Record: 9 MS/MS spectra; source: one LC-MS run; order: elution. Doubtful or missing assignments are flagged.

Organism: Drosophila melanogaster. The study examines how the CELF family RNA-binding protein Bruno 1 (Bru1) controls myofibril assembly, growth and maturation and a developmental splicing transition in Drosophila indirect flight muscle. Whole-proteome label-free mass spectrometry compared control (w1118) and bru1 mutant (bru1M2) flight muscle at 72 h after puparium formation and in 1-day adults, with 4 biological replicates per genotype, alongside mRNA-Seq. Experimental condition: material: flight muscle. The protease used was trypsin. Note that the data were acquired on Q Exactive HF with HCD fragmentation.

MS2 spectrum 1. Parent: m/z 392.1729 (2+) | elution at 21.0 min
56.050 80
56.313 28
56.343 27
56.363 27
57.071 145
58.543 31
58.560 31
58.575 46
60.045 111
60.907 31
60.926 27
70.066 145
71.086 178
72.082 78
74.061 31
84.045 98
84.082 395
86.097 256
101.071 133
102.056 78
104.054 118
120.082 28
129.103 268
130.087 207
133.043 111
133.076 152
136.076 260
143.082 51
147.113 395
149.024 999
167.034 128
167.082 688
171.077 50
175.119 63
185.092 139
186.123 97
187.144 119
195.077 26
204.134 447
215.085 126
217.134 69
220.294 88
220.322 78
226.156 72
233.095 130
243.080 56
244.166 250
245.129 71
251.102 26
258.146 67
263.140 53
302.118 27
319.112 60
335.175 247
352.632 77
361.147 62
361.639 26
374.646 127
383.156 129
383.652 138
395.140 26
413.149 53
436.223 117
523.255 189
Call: EMSTMGK, probability 0.90
Chemical formula: C30H54N8O12S2 | Explained intensity: 34% | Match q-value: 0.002 | Precursor neutral mass: 782.331 Da
Peak identities: 60.045 imm. S, 74.061 imm. T, 84.045 imm. E-H2O, 84.082 imm. K-NH3, 102.056 a(1), 104.054 imm. M, 129.103 y(1)-H2O, 130.087 y(1)-NH3, 147.113 y(1), 186.123 y(2)-H2O, 204.134 y(2), 233.095 a(2), 243.080 b(2)-H2O, 335.175 y(3), 436.223 y(4), 523.255 y(5)

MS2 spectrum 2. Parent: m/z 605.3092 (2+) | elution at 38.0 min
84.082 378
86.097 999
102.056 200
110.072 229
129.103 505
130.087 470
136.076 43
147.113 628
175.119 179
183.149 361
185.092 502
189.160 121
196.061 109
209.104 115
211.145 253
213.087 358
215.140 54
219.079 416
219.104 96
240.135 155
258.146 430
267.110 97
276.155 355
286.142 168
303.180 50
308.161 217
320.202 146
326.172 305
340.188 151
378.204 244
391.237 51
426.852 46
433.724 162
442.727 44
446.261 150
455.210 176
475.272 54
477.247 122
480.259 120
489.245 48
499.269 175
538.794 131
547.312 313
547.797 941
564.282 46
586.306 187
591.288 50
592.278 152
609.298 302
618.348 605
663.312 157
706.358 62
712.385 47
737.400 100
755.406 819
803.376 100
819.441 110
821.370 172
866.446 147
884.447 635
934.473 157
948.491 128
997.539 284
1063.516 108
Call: unknown
Precursor neutral mass: 1208.604 Da

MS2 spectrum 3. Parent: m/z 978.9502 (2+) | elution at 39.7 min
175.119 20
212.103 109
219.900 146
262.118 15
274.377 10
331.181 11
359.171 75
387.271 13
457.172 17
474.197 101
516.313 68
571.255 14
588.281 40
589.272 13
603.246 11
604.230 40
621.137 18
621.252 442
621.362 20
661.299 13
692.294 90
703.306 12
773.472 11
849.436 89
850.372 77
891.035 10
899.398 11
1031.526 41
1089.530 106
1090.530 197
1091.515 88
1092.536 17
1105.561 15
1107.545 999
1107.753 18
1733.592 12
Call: no reliable match
Precursor neutral mass: 1955.886 Da

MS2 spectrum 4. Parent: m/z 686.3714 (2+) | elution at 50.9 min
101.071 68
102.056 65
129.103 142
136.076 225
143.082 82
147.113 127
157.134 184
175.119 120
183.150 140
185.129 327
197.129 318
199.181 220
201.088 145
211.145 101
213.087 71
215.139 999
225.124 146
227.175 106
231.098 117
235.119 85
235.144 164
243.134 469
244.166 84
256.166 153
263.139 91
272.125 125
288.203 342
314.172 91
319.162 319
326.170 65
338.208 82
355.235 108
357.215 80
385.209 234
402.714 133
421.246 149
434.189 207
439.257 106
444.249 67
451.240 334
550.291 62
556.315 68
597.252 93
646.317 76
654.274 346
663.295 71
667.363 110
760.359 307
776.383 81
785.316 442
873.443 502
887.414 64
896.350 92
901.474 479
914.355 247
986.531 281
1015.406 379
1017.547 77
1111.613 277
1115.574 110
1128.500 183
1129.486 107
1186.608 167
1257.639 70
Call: IAAEILNNEDLR as its M+1 isotope, probability 0.90
Chemical formula: C58H99N17O21 | Explained intensity: 27% | Precursor neutral mass: 1370.728 Da (M+1 peak)
Peak identities: 102.056 imm. E, 157.134 a(2), 175.119 y(1), 185.129 b(2), 256.166 b(3), 272.125 AAE internal, 288.203 y(2), 314.172 AEI internal, 357.215 a(4), 385.209 b(4), 646.317 y(5), 760.359 y(6), 873.443 y(7), 986.531 y(8), 1115.574 y(9), 1186.608 y(10), 1257.639 y(11)
Probable co-eluting peptide: ELLTEMGYDGDK (2+, m/z 685.81): 147.113 y(1), 243.134 b(2), 319.162 y(3), 434.189 y(4), 597.252 y(5), 654.274 y(6), 785.316 y(7), 914.355 y(8), 1015.406 y(9)

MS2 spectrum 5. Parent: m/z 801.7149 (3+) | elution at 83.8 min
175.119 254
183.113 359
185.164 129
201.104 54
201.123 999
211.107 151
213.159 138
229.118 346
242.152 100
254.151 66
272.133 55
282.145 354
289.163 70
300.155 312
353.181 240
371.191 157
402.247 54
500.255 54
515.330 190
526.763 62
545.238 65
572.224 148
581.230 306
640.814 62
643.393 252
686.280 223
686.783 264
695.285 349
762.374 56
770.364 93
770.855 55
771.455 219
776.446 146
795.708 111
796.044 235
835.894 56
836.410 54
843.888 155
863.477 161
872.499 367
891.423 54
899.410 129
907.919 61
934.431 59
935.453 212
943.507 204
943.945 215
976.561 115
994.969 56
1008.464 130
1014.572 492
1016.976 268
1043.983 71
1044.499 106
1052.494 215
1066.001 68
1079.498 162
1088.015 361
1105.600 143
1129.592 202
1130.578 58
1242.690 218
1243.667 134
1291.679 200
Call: no peptide assigned
Precursor neutral mass: 2402.123 Da

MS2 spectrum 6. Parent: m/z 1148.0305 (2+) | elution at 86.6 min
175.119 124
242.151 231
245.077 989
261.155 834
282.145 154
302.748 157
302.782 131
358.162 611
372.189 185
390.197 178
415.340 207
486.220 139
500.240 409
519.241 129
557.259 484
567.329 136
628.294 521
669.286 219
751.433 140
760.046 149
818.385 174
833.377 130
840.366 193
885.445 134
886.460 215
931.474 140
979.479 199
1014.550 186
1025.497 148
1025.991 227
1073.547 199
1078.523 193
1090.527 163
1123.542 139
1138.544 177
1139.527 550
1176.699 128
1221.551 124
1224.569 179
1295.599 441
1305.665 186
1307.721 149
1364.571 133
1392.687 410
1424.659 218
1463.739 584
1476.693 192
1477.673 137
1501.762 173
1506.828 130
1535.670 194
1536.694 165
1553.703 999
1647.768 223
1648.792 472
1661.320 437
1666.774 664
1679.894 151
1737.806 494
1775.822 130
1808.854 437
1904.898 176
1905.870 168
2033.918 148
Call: no peptide assigned
Precursor neutral mass: 2294.046 Da

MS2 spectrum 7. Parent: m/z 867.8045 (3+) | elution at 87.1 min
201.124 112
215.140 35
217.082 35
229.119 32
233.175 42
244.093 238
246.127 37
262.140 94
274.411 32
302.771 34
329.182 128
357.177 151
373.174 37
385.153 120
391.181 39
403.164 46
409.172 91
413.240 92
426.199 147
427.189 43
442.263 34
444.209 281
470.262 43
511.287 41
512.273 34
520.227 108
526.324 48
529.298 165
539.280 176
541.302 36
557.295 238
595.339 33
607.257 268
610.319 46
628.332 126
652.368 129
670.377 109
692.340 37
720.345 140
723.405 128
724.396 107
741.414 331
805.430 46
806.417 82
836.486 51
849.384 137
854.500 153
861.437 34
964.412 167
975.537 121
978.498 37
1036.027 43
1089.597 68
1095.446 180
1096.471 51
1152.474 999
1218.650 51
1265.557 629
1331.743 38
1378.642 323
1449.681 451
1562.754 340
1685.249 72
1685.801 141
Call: no confident match
Precursor neutral mass: 2600.392 Da

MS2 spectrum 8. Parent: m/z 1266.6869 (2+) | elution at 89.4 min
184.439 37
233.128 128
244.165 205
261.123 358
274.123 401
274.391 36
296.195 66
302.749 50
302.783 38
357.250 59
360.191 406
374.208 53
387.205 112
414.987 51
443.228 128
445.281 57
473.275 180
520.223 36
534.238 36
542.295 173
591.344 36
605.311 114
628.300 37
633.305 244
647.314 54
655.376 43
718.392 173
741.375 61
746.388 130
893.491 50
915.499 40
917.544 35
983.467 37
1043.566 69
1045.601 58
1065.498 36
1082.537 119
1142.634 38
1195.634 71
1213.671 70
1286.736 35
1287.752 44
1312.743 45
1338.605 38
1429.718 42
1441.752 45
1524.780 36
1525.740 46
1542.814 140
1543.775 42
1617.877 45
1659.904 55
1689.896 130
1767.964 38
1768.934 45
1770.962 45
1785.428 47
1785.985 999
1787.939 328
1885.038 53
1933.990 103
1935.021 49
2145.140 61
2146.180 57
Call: unassigned
Precursor neutral mass: 2531.359 Da
Some peaks fit a peptide that may have been co-isolated: WNTDNTLFTEVAVQDQLLEGLK (2+, m/z 1267.64): 1043.566 y(9), 1142.634 y(10), 1213.671 y(11), 1312.743 y(12), 1689.896 y(15)

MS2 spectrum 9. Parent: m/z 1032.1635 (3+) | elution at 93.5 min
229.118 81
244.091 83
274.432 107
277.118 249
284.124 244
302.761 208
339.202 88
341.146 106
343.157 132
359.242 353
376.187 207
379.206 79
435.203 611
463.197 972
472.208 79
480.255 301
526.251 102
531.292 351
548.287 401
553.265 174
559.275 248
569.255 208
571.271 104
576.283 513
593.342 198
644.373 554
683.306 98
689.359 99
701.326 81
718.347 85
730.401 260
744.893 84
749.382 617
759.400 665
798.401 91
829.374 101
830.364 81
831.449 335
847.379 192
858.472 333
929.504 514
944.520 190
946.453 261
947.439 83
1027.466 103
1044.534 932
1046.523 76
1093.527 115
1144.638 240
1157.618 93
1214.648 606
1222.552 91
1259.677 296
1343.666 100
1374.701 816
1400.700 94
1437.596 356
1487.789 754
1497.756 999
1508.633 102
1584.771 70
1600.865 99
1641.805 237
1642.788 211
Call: no reliable match
Precursor neutral mass: 3093.469 Da